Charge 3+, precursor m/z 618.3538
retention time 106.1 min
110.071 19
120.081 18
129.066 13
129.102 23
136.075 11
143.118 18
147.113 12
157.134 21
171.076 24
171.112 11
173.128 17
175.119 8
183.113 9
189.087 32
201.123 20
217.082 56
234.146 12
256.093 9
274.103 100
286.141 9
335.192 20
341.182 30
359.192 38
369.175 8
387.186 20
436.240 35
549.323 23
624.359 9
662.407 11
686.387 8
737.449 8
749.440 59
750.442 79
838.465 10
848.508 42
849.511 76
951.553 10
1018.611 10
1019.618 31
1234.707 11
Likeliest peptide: AIPSLHGPLMVLNHVVR
Confidence: 90%
Other contenders: none in contention
Modifications: none | Calculated mass: 1852.0505 Da | Bonds covered: 5 of 16 | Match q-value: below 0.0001 | Organism: Mus musculus | Observed mass: 1852.040 Da
Fragment matches: immonium H (110.071); a2 (157.134); y1 (175.119); y5 (624.359); y12 2+ (686.387); y6 (737.449); y11 (1234.707)
Looks chimeric with: TDGLVSLLTTSK (2+), giving y1 (147.113); b2 (217.082); y2 (234.146); b3 (274.103); y3 (335.192); b4 (387.186); y4 (436.240); y5 (549.323); y6 (662.407); y7 (749.440); y8 (848.508); y10 (1018.611)

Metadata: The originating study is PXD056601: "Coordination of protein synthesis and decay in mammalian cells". This sample is of Mus musculus origin. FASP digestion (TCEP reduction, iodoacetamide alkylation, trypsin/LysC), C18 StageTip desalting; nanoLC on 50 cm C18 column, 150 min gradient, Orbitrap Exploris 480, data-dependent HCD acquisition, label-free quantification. The protease used was trypsin. Instrument: Orbitrap Exploris 480, HCD.